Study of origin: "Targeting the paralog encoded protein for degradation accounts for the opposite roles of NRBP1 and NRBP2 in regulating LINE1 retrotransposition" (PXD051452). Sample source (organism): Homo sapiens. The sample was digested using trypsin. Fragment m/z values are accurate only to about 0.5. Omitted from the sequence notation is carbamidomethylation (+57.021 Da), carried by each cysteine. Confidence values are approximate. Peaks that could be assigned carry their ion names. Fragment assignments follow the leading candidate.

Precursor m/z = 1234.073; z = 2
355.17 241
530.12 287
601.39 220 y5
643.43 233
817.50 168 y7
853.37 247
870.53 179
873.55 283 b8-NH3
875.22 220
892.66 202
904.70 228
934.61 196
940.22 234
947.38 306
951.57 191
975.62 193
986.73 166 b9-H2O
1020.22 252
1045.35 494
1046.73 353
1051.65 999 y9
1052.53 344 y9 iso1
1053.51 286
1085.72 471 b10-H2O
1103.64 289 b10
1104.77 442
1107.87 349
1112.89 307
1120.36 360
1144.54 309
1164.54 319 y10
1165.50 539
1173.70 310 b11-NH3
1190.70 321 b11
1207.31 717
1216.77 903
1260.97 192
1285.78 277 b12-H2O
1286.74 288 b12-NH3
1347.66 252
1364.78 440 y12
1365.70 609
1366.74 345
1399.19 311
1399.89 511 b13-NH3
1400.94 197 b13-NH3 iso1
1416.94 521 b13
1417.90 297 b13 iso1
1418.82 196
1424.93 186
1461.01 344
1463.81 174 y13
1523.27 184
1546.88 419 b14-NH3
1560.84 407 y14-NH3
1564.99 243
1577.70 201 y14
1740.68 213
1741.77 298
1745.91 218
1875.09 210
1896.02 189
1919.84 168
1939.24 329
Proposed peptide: [Acetyl]-STGKPTLYNVSLIM[Oxidation]SDTASTCY (confidence 50%); STGK[Acetyl]PTLYNVSLIM[Oxidation]SDTASTCY (confidence 20%)